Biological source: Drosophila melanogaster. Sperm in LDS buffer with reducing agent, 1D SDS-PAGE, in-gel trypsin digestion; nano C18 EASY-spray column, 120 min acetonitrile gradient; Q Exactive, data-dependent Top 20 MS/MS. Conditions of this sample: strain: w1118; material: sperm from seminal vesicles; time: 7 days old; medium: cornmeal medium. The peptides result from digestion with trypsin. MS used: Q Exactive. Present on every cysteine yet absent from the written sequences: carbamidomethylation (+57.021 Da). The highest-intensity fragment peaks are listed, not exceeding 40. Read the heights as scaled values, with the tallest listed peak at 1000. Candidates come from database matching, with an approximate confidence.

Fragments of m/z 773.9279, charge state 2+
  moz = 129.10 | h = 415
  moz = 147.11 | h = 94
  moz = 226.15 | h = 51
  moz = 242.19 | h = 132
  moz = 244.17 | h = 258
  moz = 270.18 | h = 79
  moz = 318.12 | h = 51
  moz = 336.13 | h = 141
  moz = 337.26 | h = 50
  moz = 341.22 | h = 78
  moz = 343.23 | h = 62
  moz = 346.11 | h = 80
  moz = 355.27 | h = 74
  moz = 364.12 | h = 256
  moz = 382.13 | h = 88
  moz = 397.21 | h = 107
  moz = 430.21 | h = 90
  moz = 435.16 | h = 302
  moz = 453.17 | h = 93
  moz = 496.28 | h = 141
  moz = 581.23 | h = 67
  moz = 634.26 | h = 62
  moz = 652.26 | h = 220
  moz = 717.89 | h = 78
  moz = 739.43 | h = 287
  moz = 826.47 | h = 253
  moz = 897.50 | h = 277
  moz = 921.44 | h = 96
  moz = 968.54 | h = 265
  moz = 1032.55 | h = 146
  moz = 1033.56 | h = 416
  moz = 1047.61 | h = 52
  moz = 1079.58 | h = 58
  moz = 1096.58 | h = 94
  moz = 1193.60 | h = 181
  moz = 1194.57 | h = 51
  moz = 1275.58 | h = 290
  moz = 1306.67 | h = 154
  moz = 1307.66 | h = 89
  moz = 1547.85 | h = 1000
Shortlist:
1) LKLCPTGISTDTLK 90%
Calculated monoisotopic mass: 1545.8436 Da | Explained intensity: 14% | Taxon: Drosophila melanogaster | Measured neutral mass: 1545.841 Da | Order not fixed by the main ion series: L1-K2, P5-L13
Annotated peaks:
y1	147.11
y10	1032.55
b2	242.19
b3	355.27
y1-H2O	129.10
y3-H2O	343.23
b3-H2O	337.26